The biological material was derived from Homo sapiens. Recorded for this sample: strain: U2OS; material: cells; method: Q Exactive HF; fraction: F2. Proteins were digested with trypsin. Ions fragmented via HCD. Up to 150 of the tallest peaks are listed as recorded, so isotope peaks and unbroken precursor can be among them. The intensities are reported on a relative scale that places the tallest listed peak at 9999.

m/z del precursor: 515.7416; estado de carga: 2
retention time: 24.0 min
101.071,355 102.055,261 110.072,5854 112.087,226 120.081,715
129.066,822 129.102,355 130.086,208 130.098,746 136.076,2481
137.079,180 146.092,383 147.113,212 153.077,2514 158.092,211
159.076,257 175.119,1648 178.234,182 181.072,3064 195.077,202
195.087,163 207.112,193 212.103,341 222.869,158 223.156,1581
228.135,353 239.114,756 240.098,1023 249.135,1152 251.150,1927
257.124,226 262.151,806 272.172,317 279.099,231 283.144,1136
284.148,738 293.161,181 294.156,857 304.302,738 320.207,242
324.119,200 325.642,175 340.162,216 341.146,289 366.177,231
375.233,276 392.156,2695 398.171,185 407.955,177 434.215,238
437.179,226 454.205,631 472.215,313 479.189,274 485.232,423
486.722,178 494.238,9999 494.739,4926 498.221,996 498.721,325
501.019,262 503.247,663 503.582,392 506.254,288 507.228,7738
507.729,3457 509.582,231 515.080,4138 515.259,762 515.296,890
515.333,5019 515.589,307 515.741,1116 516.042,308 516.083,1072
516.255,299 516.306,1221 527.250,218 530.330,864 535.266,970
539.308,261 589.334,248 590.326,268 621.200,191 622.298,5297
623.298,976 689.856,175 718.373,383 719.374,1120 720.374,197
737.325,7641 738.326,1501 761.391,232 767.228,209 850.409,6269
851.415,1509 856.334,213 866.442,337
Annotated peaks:
- immonium H, 110.072
- immonium R-NH3, 112.087
- a1, 153.077
- y1-NH3, 158.092
- y1, 175.119
- b1, 181.072
- y2, 262.151
- b2, 294.156
- y3, 375.233
- parent-NH3++, 507.228
- parent-NH3++ M+1, 507.729
- parent++, 515.741
- y4, 535.266
- y5, 622.298
- y5 M+1, 623.298
- y6, 737.325
- y6 M+1, 738.326
- y7, 850.409
- y7 M+1, 851.415
Assignment: (+43.01)-HLDSC(+57.02)LSR
P(correct): 0.99
Explained intensity: 45%
Bond coverage: 7 of 7
Source protein: E3 ubiquitin-protein ligase RAD18 (RAD18, Q9NS91)
Taxon: Homo sapiens
Residues whose order the peaks leave open: none